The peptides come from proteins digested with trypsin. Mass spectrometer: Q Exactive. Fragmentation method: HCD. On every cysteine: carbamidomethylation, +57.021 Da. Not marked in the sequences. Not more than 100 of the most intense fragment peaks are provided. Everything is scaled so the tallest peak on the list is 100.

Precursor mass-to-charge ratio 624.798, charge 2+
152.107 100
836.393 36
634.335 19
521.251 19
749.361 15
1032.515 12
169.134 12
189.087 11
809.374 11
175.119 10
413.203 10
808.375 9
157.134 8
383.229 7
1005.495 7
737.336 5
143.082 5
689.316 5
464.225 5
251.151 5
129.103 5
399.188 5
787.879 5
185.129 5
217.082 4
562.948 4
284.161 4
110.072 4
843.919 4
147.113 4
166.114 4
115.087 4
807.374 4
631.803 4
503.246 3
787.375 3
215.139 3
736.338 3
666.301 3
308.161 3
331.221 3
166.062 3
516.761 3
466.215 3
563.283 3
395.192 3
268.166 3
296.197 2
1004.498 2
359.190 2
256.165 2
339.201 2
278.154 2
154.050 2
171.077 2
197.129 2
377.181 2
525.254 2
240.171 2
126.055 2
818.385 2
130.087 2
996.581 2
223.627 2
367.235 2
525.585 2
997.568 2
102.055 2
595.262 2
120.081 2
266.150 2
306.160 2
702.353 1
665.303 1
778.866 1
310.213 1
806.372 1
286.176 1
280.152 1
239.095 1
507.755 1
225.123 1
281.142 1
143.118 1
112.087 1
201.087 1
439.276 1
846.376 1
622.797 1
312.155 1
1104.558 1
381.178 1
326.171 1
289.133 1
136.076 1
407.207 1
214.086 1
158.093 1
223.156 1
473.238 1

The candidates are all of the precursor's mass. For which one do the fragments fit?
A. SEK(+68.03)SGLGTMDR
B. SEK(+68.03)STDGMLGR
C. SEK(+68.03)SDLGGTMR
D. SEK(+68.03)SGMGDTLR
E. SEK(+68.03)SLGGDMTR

(C)
Matching the b and y ions to the spectrum gives 7 for A, 7 for B, 12 for C, 7 for D and 8 for E.

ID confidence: 0.99
Fragment matches: immonium E 102.055, immonium R-NH3 112.087, y1-NH3 158.093, y1 175.119, a2 189.087, b2 217.082, y2-NH3 289.133, y2 306.160, K(+68.03)SD-H2O internal 381.178, b3-H2O 395.192, K(+68.03)SD internal 399.188, y3 407.207, b3 413.203, y4 464.225, y9-H2O 2+ 507.755, y9 2+ 516.761, y5 521.251, y6 634.335, y7 749.361, y8-H2O 818.385, y8 836.393, y9 1032.515